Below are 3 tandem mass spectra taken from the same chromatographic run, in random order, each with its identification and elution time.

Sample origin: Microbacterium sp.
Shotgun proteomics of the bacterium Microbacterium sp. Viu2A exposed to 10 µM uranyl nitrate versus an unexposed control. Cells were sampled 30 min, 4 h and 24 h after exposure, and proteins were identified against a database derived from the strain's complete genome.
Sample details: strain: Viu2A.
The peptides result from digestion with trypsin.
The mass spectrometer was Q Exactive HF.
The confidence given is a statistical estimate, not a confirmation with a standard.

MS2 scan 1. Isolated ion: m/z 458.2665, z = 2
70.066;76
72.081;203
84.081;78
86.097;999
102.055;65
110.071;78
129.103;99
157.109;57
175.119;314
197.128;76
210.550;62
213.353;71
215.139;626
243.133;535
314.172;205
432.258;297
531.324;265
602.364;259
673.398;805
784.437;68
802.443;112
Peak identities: 175.119 [y1], 432.258 [y4], 531.324 [y5], 602.364 [y6], 673.398 [y7], 802.443 [y8], 243.133 [b2], 314.172 [b3], 157.109 [y1-18], 784.437 [y8-18], 215.139 [a2], 72.081 [imm V], 86.097 [imm L/I], 102.055 [imm E]
Proposed peptides:
1) LEAAVGTVR (confidence 99%)
tR = 31.9 min

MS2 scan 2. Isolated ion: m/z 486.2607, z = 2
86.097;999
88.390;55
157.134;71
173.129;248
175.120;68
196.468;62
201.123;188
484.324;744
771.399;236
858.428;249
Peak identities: 175.120 [y1], 484.324 [y4], 771.399 [y7], 858.428 [y8], 201.123 [b2], 173.129 [a2], 86.097 [imm L/I]
Proposed peptides:
1) LSGDDPLVR (confidence 99%)
tR = 43.6 min

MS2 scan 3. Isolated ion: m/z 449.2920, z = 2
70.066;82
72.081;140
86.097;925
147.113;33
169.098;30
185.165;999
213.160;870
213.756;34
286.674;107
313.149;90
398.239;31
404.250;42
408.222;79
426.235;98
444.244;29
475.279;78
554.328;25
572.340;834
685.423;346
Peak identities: 147.113 [y1], 404.250 [y4], 572.340 [y6], 286.674 [y6^2+], 685.423 [y7], 213.160 [b2], 554.328 [y6-18], 185.165 [a2], 169.098 [PA internal], 313.149 [PAGS internal], 426.235 [PAGSL internal], 70.066 [imm P], 72.081 [imm V], 86.097 [imm L/I]
Proposed peptides:
1) LVIPAGSLK (confidence 99%)
tR = 58.2 min